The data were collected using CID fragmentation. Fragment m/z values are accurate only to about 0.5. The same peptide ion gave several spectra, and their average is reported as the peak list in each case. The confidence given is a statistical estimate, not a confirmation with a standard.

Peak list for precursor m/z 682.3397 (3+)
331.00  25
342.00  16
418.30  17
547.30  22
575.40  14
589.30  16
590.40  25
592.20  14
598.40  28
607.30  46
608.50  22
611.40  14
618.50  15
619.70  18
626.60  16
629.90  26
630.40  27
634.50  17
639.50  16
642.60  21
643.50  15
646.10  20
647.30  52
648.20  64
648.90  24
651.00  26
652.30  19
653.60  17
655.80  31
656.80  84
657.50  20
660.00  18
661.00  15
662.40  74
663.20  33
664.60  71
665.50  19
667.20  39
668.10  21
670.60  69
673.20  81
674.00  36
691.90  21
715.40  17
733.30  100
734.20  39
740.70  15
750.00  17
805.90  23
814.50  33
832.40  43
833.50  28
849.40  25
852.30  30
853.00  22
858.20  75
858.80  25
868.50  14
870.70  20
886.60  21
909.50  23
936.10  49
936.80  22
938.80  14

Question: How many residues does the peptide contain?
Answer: 20 residues.

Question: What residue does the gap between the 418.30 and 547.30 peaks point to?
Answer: The gap amounts to 129.00; the matching residue is glutamate (E) at residue mass 129.04.

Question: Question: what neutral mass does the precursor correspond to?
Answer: Subtract 1.00728 from the m/z and multiply the result by 3: 2043.997 Da.

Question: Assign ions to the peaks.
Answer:
331.00,y_3
418.30,y_4
547.30,y_5
662.40,y_6
733.30,y_7
832.40,y_8
852.30,y_17 2+
607.30,b_12 2+
656.80,b_13 2+
750.00,b_15 2+
814.50,b_16 2+
858.20,b_17 2+
886.60,b_18 2+
936.10,b_19 2+
734.20,y_7 M+1
833.50,y_8 M+1

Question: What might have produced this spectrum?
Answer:
  NNLSGGHILGSYVADESGVR	99%

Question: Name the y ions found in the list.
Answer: y3, y4, y5, y6, y7, y8 and y17.

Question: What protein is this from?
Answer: S-adenosylmethionine decarboxylase proenzyme (spe2, Q9P7E3), residues 233 to 252.